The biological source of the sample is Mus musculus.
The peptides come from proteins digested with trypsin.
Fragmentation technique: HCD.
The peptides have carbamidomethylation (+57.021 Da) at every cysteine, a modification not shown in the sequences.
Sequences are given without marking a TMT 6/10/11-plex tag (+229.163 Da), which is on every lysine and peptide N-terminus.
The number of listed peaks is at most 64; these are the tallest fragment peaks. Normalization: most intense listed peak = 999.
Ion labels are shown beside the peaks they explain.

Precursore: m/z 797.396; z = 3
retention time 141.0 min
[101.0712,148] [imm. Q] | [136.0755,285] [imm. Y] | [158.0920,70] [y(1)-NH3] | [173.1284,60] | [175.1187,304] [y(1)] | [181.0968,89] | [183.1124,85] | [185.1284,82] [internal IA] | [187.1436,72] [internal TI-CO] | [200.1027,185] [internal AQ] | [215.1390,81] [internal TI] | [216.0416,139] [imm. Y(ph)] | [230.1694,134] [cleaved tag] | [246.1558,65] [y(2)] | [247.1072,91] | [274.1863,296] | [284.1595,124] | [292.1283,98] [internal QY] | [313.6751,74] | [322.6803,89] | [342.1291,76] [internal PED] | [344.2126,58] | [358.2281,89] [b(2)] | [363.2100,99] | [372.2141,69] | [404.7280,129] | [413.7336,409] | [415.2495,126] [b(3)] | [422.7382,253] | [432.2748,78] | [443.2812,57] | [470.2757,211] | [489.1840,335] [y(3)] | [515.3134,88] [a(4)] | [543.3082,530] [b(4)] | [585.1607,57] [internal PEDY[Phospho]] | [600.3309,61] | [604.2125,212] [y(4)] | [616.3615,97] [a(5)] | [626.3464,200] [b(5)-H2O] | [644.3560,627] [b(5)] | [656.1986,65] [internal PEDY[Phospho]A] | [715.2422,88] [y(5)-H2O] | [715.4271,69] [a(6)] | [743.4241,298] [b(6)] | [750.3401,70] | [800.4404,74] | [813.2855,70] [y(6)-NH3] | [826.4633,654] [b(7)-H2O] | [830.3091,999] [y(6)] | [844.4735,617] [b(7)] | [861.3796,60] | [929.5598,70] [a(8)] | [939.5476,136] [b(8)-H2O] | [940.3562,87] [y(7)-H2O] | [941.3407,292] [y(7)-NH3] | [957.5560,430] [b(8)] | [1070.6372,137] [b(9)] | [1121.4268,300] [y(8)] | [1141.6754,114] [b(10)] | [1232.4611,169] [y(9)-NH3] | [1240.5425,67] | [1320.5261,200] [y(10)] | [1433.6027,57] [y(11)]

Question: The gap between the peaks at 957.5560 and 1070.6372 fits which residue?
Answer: The gap is 113.0812, which matches leucine or isoleucine (L/I), residue mass 113.0841.

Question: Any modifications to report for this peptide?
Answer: Yes: phosphorylation on Y17.

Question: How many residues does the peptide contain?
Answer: The peptide is 19 residues long.

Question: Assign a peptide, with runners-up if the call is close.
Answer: GAGQTVTIIAQYQPEDY[Phospho]AR, probability 99%

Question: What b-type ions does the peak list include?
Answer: b2, b3, b4, b5, b6, b7, b8, b9 and b10.